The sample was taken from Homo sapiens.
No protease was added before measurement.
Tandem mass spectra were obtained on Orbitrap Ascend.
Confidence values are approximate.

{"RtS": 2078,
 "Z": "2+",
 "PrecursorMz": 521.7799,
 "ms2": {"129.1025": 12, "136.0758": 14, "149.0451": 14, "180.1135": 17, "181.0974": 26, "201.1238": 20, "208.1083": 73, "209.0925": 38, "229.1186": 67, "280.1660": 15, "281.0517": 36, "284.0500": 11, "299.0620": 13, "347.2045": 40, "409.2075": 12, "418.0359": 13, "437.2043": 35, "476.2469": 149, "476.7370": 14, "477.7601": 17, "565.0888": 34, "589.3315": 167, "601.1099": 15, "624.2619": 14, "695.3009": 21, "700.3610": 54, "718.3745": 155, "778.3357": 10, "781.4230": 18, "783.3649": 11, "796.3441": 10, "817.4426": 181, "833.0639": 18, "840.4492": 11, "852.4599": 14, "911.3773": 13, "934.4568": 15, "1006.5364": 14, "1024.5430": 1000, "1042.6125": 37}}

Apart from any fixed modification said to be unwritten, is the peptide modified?
No, none.

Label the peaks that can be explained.
y3 +RTA 347.2045, y4 +E 476.2469, y5 +I 589.3315, y6 +E 718.3745, y7 +V 817.4426, b7 852.4599, y6-H2O 700.3610, b2-H2O 208.1083, b2-NH3 209.0925, b4-NH3 437.2043

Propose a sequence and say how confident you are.
QPVEIERTA (high, 99%)